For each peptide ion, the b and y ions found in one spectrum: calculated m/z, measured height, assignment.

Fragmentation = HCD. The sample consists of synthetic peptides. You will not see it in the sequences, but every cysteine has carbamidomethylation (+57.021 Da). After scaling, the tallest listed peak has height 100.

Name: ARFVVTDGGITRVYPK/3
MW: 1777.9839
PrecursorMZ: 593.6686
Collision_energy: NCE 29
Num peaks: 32
147.113 11 y1
244.166 64 y2
337.703 3 b6 2+
382.227 3 y6 2+
407.229 6 y3
423.727 3 b8 2+
438.769 3 y7 2+
452.238 2 b9 2+
467.279 5 y8 2+
474.282 11 b4
495.790 45 y9 2+
553.304 5 y10 2+
573.351 15 b5
603.828 5 y11 2+
637.354 15 b12 2+
653.362 3 y12 2+
662.398 3 y5
674.398 5 b6
686.888 33 b13 2+
702.896 2 y13 2+
763.446 12 y6
768.420 100 b14 2+
776.430 3 y14 2+
789.425 24 b7
816.946 2 b15 2+
846.447 2 b8
876.530 2 y7
903.468 9 b9
933.552 3 y8
990.573 5 y9
1105.600 3 y10
1206.648 2 y11

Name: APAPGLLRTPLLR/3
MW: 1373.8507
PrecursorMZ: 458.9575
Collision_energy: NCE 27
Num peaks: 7
169.097 18 b2
175.119 2 y1
240.134 5 b3
519.843 5 y9 2+
568.369 100 y10 2+
603.888 55 y11 2+
652.414 19 y12 2+

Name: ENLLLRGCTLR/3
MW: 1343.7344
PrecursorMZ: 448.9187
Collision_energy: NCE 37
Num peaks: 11
175.119 28 y1
244.093 8 b2
288.203 4 y2
381.706 23 y6 2+
389.251 5 y3
438.248 100 y7 2+
494.790 65 y8 2+
549.281 3 y4
551.332 30 y9 2+
606.303 30 y5
608.353 8 y10 2+

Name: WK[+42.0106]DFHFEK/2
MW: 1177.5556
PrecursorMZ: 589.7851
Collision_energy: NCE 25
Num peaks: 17
147.113 18 y1
276.155 12 y2
357.192 41 b2
378.677 1 b5 2+
423.224 20 y3
452.211 2 b6 2+
472.219 11 b3
496.745 12 y7 2+
516.732 15 b7 2+
560.283 12 y4
619.287 5 b4
707.351 17 y5
756.346 14 b5
822.378 100 y6
903.415 12 b6
992.484 40 y7
1032.457 19 b7

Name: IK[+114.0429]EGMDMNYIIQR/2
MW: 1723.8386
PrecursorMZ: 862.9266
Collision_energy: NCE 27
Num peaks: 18
175.119 8 y1
303.178 13 y2
356.229 18 b2
416.262 16 y3
485.272 21 b3
529.346 13 y4
673.334 7 b5
692.409 8 y5
788.361 9 b6
806.385 45 y12 2+
919.401 5 b7
937.492 17 y7
1052.519 22 y8
1183.560 12 y9
1196.507 6 b9
1240.581 59 y10
1309.592 7 b10
1369.624 100 y11

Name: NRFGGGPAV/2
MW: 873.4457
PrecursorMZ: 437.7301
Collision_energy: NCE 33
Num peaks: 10
118.086 12 y1
271.151 3 b2
286.176 3 y3
295.146 2 b6 2+
343.672 3 b7 2+
475.241 2 b4
532.263 3 b5
589.284 100 b6
686.337 2 b7
757.374 20 b8

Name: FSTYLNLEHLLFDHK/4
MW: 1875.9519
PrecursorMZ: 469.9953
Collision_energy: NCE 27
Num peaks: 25
142.589 1 y2 2+
147.113 7 y1
235.108 20 b2
284.172 52 y2
336.155 13 b3
384.545 5 y9 3+
399.199 9 y3
455.251 19 y7 2+
460.254 3 y11 3+
499.219 17 b4
514.609 2 y12 3+
519.772 29 y8 2+
546.267 23 y4
548.291 4 y13 3+
553.269 1 b9 2+
576.314 50 y9 2+
612.303 5 b5
633.336 100 y10 2+
659.351 19 y5
689.878 41 y11 2+
726.346 3 b6
771.409 26 y12 2+
772.435 24 y6
909.494 13 y7
1038.537 6 y8

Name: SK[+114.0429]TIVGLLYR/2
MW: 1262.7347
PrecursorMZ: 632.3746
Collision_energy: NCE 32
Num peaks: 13
175.119 6 y1
330.177 21 b2
338.182 7 y2
431.225 13 b3
451.266 9 y3
544.309 3 b4
564.350 3 y4
588.859 5 y9 2+
621.372 46 y5
643.377 4 b5
720.440 45 y6
833.524 38 y7
934.572 100 y8

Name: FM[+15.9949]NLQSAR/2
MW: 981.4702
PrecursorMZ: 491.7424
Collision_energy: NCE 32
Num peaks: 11
175.119 11 y1
246.156 5 y2
295.111 27 b2
333.188 25 y3
409.154 12 b3
418.208 6 y7 2+
461.247 41 y4
522.238 3 b4
574.331 24 y5
688.374 100 y6
835.409 9 y7

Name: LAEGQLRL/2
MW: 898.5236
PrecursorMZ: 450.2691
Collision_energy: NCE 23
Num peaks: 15
132.102 10 y1
185.128 51 b2
288.203 9 y2
314.171 8 b3
358.208 5 y6 2+
371.193 1 b4
384.722 5 b7 2+
393.727 7 y7 2+
401.287 8 y3
499.251 1 b5
529.346 4 y4
586.367 39 y5
715.410 100 y6
768.436 4 b7
786.447 42 y7

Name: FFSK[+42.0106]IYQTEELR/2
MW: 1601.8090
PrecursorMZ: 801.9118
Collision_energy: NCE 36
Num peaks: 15
175.119 17 y1
288.203 22 y2
295.144 22 b2
382.176 2 b3
388.201 1 y6 2+
417.246 10 y3
546.288 7 y4
552.282 2 b4
647.336 20 y5
775.394 21 y6
938.458 100 y7
1051.542 56 y8
1221.647 14 y9
1308.679 37 y10
1455.748 2 y11